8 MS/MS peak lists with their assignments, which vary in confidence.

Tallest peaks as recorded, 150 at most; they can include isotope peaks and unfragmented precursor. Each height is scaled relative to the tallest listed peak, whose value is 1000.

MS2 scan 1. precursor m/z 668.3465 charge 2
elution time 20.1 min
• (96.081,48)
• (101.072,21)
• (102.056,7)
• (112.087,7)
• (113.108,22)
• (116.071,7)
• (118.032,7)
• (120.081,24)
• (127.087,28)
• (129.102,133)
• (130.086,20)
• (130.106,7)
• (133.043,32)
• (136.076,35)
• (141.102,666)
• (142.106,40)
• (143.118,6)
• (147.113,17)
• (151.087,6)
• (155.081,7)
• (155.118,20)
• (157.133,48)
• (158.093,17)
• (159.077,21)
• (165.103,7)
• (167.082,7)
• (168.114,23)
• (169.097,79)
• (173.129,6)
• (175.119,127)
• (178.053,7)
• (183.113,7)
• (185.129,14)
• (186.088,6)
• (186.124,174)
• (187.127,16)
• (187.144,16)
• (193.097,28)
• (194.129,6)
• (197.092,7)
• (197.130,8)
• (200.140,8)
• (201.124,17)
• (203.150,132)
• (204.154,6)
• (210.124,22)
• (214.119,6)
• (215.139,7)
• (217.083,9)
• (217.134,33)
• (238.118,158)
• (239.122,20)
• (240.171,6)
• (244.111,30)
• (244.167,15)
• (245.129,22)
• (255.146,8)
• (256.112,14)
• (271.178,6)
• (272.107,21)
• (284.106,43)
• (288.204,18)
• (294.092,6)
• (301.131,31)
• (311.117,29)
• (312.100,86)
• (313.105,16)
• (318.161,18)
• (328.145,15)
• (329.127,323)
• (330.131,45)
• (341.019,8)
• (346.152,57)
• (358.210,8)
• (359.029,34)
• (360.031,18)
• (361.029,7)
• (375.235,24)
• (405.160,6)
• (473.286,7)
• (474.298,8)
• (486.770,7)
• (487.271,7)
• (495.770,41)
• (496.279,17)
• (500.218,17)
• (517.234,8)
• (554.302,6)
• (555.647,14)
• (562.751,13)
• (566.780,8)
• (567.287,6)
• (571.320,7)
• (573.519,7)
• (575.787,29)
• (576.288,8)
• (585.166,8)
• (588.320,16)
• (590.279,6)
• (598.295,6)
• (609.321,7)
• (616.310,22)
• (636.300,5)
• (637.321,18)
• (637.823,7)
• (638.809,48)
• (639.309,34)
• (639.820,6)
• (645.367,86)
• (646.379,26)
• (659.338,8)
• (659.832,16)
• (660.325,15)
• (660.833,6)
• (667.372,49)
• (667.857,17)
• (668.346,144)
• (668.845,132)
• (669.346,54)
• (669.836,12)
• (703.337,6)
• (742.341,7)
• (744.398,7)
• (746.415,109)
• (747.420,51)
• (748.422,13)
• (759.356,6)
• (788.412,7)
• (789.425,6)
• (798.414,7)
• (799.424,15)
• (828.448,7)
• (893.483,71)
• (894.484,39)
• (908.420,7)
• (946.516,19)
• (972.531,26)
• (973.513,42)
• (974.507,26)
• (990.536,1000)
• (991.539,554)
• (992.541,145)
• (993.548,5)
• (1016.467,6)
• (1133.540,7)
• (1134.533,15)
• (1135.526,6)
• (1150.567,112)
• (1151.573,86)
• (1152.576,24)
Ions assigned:
* 112.087 = imm R-NH3
* 120.081 = imm F
* 133.043 = imm C(cam)
* 158.093 = y1-NH3
* 159.077 = int TG
* 173.129 = int SI-CO
* 175.119 = y1
* 183.113 = int SI-H2O
* 186.124 = b1
* 187.127 = b1 M+1
* 201.124 = int SI
* 214.119 = int NV
* 217.134 = int PF-CO
* 245.129 = int PF
* 271.178 = y2-NH3
* 288.204 = y2
* 318.161 = a2
* 328.145 = b2-H2O
* 329.127 = b2-NH3
* 330.131 = b2-NH3 M+1
* 346.152 = b2
* 358.210 = y3-NH3
* 375.235 = y3
* 405.160 = int C(+57.02)PF
* 474.298 = y4
* 486.770 = y9-H2O 2+
* 487.271 = y9-H2O 2+ M+1
* 495.770 = y9 2+
* 566.780 = y10-H2O 2+
* 567.287 = y10-H2O 2+ M+1
* 571.320 = y5-NH3
* 575.787 = y10 2+
* 576.288 = y10 2+ M+1
* 590.279 = b4
* 616.310 = int PFTGNV
* 645.367 = y6
* 659.338 = prec-H2O 2+
* 659.832 = prec-NH3 2+
* 668.346 = prec 2+
* 668.845 = prec 2+ M+1
* 669.346 = prec 2+ M+2
* 746.415 = y7
* 747.420 = y7 M+1
* 748.422 = y7 M+2
* 893.483 = y8
* 894.484 = y8 M+1
* 972.531 = y9-H2O
* 973.513 = y9-NH3
* 990.536 = y9
* 991.539 = y9 M+1
* 992.541 = y9 M+2
* 993.548 = y9 M+3
* 1133.540 = y10-NH3
* 1150.567 = y10
* 1151.573 = y10 M+1
* 1152.576 = y10 M+2
Leading candidate: (+57.02)-KC(+57.02)PFTGNVSIR
How sure: moderate
Close rivals: K(+57.02)C(+57.02)PFTGNVSIR (very low)
The site of the modification is ambiguous.

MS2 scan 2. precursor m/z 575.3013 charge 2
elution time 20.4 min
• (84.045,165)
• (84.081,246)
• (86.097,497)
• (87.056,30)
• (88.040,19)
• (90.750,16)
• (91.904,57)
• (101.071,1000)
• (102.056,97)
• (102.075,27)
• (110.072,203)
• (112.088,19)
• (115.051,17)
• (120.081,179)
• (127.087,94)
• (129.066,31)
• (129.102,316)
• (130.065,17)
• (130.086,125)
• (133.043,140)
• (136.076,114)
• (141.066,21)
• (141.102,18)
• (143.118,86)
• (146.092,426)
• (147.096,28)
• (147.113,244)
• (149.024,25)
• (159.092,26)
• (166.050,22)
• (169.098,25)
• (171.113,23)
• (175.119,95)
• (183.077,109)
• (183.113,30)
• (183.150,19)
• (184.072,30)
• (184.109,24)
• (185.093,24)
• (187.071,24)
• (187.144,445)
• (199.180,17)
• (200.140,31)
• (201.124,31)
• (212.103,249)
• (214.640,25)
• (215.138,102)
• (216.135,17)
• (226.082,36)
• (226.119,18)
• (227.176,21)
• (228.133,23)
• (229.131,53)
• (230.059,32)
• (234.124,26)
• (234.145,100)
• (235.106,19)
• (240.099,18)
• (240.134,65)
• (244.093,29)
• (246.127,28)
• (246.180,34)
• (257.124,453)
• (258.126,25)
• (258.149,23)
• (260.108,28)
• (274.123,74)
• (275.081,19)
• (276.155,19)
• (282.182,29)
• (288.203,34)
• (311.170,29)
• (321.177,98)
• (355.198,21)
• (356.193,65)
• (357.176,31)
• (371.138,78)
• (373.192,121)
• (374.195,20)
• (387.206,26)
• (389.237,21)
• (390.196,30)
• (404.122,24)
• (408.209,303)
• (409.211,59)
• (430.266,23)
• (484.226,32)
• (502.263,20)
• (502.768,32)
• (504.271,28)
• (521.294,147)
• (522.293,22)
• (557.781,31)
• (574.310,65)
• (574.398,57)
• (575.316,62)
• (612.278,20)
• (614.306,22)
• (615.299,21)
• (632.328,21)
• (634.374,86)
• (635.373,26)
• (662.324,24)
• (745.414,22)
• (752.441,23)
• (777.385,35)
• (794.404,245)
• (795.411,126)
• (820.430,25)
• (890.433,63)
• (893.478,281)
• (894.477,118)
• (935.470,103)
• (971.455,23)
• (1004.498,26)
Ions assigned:
* 84.045 = imm Q-NH3
* 84.081 = imm K-NH3
* 86.097 = imm L/I
* 101.071 = a1
* 102.075 = a1 M+1
* 129.066 = b1
* 129.102 = y1-H2O
* 130.086 = y1-NH3
* 133.043 = imm C(cam)
* 147.113 = y1
* 183.113 = int IS-H2O
* 199.180 = int LI-CO
* 200.140 = int QV-CO
* 201.124 = int IS
* 216.135 = y2-H2O
* 227.176 = int LI
* 228.133 = int QV
* 229.131 = a2
* 234.145 = y2
* 240.099 = b2-NH3
* 246.127 = int C(+57.02)L-CO
* 257.124 = b2
* 258.126 = b2 M+1
* 260.108 = int VC(+57.02)
* 274.123 = int C(+57.02)L
* 321.177 = y3
* 356.193 = b3
* 373.192 = int VC(+57.02)L
* 374.195 = int VC(+57.02)L M+1
* 387.206 = int C(+57.02)LI
* 390.196 = y4-H2O
* 408.209 = y4
* 409.211 = y4 M+1
* 502.263 = y9-H2O 2+
* 504.271 = y5-NH3
* 521.294 = y5
* 522.293 = y5 M+1
* 612.278 = b5-NH3
* 634.374 = y6
* 635.373 = y6 M+1
* 777.385 = y7-NH3
* 794.404 = y7
* 795.411 = y7 M+1
* 893.478 = y8
* 894.477 = y8 M+1
* 1004.498 = y9-NH3
Leading candidate: (+57.02)-AQVC(+57.02)LISSSK
How sure: high
Close rivals: -

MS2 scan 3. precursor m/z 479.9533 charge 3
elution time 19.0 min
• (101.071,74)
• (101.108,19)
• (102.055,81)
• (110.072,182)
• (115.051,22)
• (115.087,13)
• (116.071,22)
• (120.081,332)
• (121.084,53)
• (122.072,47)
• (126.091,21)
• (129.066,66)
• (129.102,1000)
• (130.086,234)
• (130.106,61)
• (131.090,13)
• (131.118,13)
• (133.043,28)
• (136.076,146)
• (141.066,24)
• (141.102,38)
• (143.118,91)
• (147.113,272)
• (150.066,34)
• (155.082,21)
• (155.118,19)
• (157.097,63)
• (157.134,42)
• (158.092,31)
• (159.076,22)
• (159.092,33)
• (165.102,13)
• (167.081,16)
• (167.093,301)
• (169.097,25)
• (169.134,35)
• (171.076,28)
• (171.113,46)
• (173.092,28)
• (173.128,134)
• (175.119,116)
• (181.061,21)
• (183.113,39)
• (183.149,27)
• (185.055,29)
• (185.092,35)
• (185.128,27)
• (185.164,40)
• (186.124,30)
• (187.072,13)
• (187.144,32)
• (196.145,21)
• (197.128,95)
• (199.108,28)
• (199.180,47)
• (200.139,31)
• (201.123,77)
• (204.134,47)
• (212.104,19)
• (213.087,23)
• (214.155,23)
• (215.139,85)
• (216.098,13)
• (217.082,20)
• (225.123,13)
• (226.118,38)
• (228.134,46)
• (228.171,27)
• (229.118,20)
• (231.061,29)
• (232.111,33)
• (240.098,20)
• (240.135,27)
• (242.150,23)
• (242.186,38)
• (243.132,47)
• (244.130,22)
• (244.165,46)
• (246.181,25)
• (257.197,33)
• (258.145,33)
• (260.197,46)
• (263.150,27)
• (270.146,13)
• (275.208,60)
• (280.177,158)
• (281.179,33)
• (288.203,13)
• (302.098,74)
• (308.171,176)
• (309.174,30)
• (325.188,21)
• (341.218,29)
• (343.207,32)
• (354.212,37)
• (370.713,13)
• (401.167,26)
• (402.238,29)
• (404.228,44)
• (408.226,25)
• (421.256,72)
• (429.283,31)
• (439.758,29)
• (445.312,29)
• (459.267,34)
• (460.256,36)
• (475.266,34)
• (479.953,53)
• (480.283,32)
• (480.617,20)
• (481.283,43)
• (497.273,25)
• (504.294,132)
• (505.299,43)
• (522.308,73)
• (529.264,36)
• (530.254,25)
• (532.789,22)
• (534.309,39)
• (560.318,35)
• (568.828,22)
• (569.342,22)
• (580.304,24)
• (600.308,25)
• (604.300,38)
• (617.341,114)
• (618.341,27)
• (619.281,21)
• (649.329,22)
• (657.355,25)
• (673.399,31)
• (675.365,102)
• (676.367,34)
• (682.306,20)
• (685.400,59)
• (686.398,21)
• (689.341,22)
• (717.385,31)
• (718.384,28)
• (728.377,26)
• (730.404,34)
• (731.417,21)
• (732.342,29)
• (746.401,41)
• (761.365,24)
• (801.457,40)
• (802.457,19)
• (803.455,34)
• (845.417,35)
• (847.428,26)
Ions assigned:
* 101.108 = imm K
* 110.072 = imm H
* 129.102 = y1-H2O
* 130.086 = y1-NH3
* 130.106 = y1-H2O M+1
* 131.090 = y1-NH3 M+1
* 147.113 = y1
* 167.093 = a1
* 257.197 = y2-H2O
* 275.208 = y2
* 280.177 = a2
* 281.179 = a2 M+1
* 302.098 = int DDA
* 308.171 = b2
* 309.174 = b2 M+1
* 401.167 = int DDAV
* 402.238 = y7 2+
* 421.256 = b3
* 439.758 = b7 2+
* 445.312 = y4
* 479.953 = prec 3+
* 480.283 = prec 3+ M+1
* 480.617 = prec 3+ M+2
* 497.273 = b8 2+
* 504.294 = b4-H2O
* 505.299 = b4-H2O M+1
* 522.308 = b4
* 532.789 = b9 2+
* 657.355 = y6-H2O
* 675.365 = y6
* 676.367 = y6 M+1
* 803.455 = y7
Leading candidate: (+57.02)-HLLTLKDDAVKK
How sure: low
Close rivals: H(+57.02)LLTLKDDAVKK (very low)
The site of the modification is ambiguous.

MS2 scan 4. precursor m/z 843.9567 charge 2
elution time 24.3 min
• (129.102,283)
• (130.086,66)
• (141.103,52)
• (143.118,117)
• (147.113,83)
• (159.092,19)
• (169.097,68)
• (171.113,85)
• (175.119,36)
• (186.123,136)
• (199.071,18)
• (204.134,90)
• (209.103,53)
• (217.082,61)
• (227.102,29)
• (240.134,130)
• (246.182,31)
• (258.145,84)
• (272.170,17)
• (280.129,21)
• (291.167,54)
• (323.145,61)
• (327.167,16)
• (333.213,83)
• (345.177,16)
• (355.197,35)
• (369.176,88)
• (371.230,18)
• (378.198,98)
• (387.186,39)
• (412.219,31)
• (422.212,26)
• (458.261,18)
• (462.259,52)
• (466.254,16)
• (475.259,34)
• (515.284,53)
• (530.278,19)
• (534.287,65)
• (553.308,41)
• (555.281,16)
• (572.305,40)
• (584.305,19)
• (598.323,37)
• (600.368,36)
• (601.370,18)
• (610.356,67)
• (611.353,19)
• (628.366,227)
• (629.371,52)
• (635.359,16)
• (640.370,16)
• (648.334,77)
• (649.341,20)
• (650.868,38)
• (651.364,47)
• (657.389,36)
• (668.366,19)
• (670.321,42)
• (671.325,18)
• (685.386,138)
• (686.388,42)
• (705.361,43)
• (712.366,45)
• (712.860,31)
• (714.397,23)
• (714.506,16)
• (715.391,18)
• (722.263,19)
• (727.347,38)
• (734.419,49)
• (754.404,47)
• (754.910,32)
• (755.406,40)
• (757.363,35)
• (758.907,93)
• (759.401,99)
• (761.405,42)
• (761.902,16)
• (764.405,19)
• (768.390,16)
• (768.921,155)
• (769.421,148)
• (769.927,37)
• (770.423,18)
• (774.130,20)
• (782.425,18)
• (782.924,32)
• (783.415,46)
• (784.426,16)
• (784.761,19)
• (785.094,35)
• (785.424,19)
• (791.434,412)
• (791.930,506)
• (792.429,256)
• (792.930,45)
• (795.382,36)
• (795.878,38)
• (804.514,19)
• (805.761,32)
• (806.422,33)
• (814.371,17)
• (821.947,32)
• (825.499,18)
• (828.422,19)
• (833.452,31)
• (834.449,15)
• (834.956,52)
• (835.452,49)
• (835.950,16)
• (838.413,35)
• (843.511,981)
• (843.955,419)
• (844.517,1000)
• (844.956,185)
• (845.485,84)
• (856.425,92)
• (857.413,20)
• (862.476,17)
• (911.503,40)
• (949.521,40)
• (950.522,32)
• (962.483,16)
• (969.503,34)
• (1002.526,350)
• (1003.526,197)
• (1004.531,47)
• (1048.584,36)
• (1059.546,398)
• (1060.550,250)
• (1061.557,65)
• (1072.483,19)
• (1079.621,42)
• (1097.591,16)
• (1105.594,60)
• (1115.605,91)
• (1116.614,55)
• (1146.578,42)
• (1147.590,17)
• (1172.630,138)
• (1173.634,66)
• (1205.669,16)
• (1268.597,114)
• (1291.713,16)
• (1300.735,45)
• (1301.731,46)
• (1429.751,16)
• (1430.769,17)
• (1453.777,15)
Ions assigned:
* 129.102 = y1-H2O
* 130.086 = y1-NH3
* 143.118 = a2
* 147.113 = y1
* 159.092 = imm W
* 171.113 = b2
* 240.134 = b3-H2O
* 246.182 = y2
* 258.145 = b3
* 327.167 = int SEK-H2O
* 333.213 = y3
* 345.177 = int SEK
* 369.176 = b4-H2O
* 371.230 = int EKL
* 387.186 = b4
* 412.219 = int PEK(+57.02)
* 458.261 = int LSEK
* 462.259 = y4
* 515.284 = b5
* 530.278 = y8 2+
* 600.368 = a6
* 601.370 = a6 M+1
* 610.356 = b6-H2O
* 628.366 = b6
* 629.371 = b6 M+1
* 648.334 = y5
* 649.341 = y5 M+1
* 650.868 = y10 2+
* 651.364 = y10 2+ M+1
* 712.366 = b12-H2O 2+
* 715.391 = y11 2+
* 758.907 = y12 2+
* 814.371 = int PEK(+57.02)WES
* 833.452 = y6
* 834.449 = y6 M+1
* 834.956 = prec-H2O 2+
* 835.452 = prec-H2O 2+ M+1
* 835.950 = prec-H2O 2+ M+2
* 843.955 = prec 2+
* 962.483 = y7
* 1059.546 = y8
* 1060.550 = y8 M+1
* 1061.557 = y8 M+2
* 1172.630 = y9
* 1173.634 = y9 M+1
* 1300.735 = y10
* 1301.731 = y10 M+1
Leading candidate: GLSEKLPEK(+57.02)WESVK
How sure: moderate
Close rivals: -

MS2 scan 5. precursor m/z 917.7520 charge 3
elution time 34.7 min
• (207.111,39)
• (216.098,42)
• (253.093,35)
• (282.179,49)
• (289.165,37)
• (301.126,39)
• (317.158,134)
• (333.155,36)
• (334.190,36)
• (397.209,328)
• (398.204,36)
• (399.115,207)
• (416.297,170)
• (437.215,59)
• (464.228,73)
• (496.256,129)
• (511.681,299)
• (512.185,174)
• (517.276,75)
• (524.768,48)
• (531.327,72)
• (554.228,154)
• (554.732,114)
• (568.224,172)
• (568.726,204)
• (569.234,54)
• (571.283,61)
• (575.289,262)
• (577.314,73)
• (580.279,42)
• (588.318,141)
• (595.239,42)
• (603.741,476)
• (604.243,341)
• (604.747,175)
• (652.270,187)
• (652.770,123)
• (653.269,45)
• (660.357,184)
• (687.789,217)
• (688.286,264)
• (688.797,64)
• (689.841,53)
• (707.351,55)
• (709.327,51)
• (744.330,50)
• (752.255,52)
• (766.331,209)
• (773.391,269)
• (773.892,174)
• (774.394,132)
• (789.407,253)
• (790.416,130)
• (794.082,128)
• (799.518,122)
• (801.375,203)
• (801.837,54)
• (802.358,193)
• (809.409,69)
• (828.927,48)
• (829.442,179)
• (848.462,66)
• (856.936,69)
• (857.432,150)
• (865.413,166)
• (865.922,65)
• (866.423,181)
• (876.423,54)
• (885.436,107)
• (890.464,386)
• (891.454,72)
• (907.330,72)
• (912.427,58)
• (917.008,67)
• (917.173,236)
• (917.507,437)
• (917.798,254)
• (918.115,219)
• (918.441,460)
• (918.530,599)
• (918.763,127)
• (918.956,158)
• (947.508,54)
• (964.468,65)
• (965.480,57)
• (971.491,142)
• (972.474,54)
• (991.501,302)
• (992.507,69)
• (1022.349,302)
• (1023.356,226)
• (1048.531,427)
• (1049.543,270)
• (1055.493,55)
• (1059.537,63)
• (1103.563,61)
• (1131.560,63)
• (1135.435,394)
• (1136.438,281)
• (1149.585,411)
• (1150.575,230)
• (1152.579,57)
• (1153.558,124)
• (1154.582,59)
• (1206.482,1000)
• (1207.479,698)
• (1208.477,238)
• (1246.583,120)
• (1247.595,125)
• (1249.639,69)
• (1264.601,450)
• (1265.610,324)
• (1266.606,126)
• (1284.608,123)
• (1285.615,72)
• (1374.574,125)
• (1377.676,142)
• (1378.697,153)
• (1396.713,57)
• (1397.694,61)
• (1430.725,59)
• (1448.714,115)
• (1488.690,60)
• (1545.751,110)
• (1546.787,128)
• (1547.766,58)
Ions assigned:
* 253.093 = int HD
* 282.179 = int LAP
* 397.209 = int DLAP
* 399.115 = b4
* 416.297 = y3
* 437.215 = y7-NH3 2+
* 496.256 = y8 2+
* 511.681 = b9 2+
* 512.185 = b9 2+ M+1
* 524.768 = y9 2+
* 531.327 = y4
* 568.224 = b10 2+
* 568.726 = b10 2+ M+1
* 575.289 = y10 2+
* 595.239 = b11-NH3 2+
* 603.741 = b11 2+
* 604.243 = b11 2+ M+1
* 604.747 = b11 2+ M+2
* 652.270 = b12 2+
* 652.770 = b12 2+ M+1
* 653.269 = b12 2+ M+2
* 660.357 = y5
* 687.789 = b13 2+
* 688.286 = b13 2+ M+1
* 744.330 = b14 2+
* 752.255 = b7-H2O
* 773.391 = y14 2+
* 773.892 = y14 2+ M+1
* 774.394 = y14 2+ M+2
* 789.407 = y6
* 790.416 = y6 M+1
* 801.837 = b15 2+
* 856.936 = y16-NH3 2+
* 890.464 = y7
* 907.330 = b8
* 991.501 = y8
* 992.507 = y8 M+1
* 1022.349 = b9
* 1023.356 = b9 M+1
* 1048.531 = y9
* 1049.543 = y9 M+1
* 1131.560 = y10-H2O
* 1135.435 = b10
* 1136.438 = b10 M+1
* 1149.585 = y10
* 1206.482 = b11
* 1207.479 = b11 M+1
* 1208.477 = b11 M+2
* 1246.583 = y11-H2O
* 1247.595 = y11-H2O M+1
* 1264.601 = y11
* 1265.610 = y11 M+1
* 1266.606 = y11 M+2
* 1374.574 = b13
* 1377.676 = y12
* 1430.725 = y13-H2O
* 1448.714 = y13
* 1545.751 = y14
Leading candidate: DN(-17.03)GEFSHHDLAPALDTGTTEEDRLK
How sure: moderate
Close rivals: -

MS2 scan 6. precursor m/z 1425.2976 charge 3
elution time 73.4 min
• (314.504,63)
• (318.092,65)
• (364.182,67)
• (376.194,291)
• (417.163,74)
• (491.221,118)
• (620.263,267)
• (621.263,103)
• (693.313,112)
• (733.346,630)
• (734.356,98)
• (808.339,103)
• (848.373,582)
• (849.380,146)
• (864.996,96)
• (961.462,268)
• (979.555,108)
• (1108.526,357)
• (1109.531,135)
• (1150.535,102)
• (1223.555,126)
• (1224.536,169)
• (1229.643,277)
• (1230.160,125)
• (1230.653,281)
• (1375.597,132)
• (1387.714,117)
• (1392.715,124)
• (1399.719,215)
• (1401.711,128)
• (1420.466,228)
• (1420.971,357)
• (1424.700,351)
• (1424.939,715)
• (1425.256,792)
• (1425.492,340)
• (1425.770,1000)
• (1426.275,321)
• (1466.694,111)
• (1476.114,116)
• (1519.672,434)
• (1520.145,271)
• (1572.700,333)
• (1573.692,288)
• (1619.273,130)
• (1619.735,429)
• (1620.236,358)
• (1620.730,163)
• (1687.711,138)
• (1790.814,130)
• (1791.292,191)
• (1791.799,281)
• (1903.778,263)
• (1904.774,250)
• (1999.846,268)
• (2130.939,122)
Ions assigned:
* 318.092 = int SDD
* 364.182 = b3
* 376.194 = y3
* 417.163 = int SDDV
* 491.221 = y4
* 620.263 = y5
* 621.263 = y5 M+1
* 693.313 = b6
* 733.346 = y6
* 734.356 = y6 M+1
* 808.339 = b7
* 848.373 = y7
* 849.380 = y7 M+1
* 961.462 = y8
* 1108.526 = y9
* 1109.531 = y9 M+1
* 1223.555 = y10
* 1375.597 = y24 2+
* 1572.700 = y13
* 1573.692 = y13 M+1
* 1687.711 = y14
* 1903.778 = y16
* 1904.774 = y16 M+1
* 1999.846 = y17-NH3
Leading candidate: YLSDDVDDISLSSLSSSDKNDLSEDFSDDFIDIEDSNR picked at isotope +1
How sure: moderate
Close rivals: YLSDDVDDISLSSLSSSDKN(+0.98)DLSEDFSDDFIDIEDSNR (very low)
A deamidated peptide is hard to tell from a heavier isotope of the unmodified one.

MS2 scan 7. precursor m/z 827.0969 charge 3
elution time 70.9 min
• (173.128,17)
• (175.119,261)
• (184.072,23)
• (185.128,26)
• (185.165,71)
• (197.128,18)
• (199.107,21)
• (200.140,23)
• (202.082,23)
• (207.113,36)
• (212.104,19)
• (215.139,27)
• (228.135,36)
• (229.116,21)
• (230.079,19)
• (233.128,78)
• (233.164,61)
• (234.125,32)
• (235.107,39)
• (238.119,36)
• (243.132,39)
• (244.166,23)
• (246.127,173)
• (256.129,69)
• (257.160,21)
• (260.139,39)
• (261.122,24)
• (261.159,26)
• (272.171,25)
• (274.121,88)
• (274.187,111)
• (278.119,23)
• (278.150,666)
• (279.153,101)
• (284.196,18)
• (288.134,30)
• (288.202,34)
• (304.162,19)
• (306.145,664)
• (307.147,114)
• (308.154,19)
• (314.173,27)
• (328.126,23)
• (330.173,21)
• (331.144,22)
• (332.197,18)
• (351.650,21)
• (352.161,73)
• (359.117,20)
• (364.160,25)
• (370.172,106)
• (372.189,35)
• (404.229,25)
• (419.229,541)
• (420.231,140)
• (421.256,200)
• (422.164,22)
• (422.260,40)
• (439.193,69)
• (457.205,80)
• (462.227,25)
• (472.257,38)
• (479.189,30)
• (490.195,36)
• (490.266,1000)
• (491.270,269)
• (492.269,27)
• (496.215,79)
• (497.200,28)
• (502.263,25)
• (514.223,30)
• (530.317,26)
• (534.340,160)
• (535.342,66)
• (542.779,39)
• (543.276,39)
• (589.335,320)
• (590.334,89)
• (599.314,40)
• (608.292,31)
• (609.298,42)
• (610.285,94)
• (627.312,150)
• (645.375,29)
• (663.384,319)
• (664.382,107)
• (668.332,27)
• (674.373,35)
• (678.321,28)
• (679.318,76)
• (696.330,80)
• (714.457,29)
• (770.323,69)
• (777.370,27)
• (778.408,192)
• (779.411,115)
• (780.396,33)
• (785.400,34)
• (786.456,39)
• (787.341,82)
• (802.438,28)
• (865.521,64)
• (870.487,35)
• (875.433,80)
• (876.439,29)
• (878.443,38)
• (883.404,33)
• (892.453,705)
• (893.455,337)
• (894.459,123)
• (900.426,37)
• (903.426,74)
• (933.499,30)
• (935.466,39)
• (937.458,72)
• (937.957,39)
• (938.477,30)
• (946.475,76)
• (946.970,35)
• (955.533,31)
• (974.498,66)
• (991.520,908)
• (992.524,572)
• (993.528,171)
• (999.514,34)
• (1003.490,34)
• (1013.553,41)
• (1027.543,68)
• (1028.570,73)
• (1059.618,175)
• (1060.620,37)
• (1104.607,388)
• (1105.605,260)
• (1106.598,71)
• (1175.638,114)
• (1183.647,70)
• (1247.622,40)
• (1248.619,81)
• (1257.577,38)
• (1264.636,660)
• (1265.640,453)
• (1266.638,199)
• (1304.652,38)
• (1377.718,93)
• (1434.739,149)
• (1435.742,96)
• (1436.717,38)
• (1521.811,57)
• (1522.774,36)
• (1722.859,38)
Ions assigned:
* 175.119 = y1
* 184.072 = int SN-H2O
* 185.128 = int IA
* 197.128 = int VP
* 202.082 = int SN
* 215.139 = int EL-CO
* 230.079 = int ND
* 233.164 = int FI-CO
* 238.119 = int PAS-H2O
* 243.132 = int EL
* 246.127 = int LC(+57.02)-CO
* 256.129 = int PAS
* 257.160 = y2-NH3
* 261.159 = int FI
* 274.121 = int LC(+57.02)
* 274.187 = y2
* 278.150 = a2
* 279.153 = a2 M+1
* 284.196 = int IAV
* 288.134 = b2-H2O
* 306.145 = b2
* 307.147 = b2 M+1
* 331.144 = int GLC(+57.02)
* 332.197 = y5 2+
* 359.117 = int NDE
* 370.172 = int PASN
* 372.189 = int NSGL
* 404.229 = y3-NH3
* 419.229 = b3
* 420.231 = b3 M+1
* 421.256 = y3
* 422.260 = y3 M+1
* 457.205 = int PASNS
* 472.257 = b4-H2O
* 490.266 = b4
* 491.270 = b4 M+1
* 492.269 = b4 M+2
* 514.223 = int PASNSG
* 534.340 = y4
* 535.342 = y4 M+1
* 589.335 = b5
* 590.334 = b5 M+1
* 645.375 = y5-H2O
* 663.384 = y5
* 664.382 = y5 M+1
* 778.408 = y6
* 779.411 = y6 M+1
* 875.433 = y7-NH3
* 876.439 = y7-NH3 M+1
* 892.453 = y7
* 893.455 = y7 M+1
* 894.459 = y7 M+2
* 937.458 = y17-NH3 2+
* 937.957 = y17-NH3 2+ M+1
* 974.498 = y8-NH3
* 991.520 = y8
* 992.524 = y8 M+1
* 993.528 = y8 M+2
* 1104.607 = y9
* 1105.605 = y9 M+1
* 1264.636 = y10
* 1265.640 = y10 M+1
* 1266.638 = y10 M+2
* 1377.718 = y11
* 1434.739 = y12
* 1435.742 = y12 M+1
* 1722.859 = y15
Leading candidate: (+57.02)-TFIAVPASNSGLC(+57.02)IVNDELFVR
How sure: moderate
Close rivals: -

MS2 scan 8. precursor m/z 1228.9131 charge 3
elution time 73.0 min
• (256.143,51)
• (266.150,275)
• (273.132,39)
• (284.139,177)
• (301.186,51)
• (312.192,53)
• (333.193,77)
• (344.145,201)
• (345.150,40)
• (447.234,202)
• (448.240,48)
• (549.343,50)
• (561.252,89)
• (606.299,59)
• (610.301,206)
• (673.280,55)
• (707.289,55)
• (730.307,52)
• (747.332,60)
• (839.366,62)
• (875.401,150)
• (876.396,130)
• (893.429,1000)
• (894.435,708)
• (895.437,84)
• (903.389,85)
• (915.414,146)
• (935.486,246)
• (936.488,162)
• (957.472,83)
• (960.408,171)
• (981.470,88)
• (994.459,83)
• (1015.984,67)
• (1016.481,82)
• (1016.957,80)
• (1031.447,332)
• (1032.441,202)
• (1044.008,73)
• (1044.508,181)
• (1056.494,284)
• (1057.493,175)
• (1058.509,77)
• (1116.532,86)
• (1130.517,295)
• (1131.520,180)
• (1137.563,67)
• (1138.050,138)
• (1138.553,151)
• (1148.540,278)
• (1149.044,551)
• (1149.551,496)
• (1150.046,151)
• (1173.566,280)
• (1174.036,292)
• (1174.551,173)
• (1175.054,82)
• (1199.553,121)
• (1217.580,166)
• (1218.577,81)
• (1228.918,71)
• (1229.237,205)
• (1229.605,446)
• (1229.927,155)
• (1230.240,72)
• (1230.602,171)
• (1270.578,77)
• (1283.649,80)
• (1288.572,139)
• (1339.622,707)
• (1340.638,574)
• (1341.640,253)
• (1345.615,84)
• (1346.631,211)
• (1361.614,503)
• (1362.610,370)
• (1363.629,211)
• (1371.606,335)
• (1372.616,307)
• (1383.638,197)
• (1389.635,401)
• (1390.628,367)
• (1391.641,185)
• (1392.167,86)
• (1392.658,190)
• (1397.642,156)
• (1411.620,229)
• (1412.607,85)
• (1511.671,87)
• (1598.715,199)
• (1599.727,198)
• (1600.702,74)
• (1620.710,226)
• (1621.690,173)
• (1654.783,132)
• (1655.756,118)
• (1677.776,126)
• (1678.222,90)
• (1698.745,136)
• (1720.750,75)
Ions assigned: none
Leading candidate: no peptide assigned

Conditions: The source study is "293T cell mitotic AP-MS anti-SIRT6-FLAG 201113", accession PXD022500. Species sampled: Homo sapiens. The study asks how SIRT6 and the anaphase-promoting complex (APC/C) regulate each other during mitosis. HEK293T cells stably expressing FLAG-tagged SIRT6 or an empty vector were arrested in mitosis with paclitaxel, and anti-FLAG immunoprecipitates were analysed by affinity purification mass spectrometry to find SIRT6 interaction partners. Recorded for this sample: strain: HEK293T; material: cells; treatment: paclitaxel (mitotic arrest); time: mitosis; medium: DMEM with 10% fetal bovine serum; extract: anti-FLAG immunoprecipitation, in-gel digest. Proteolysis: trypsin. MS/MS on Q Exactive HF, fragmentation by HCD.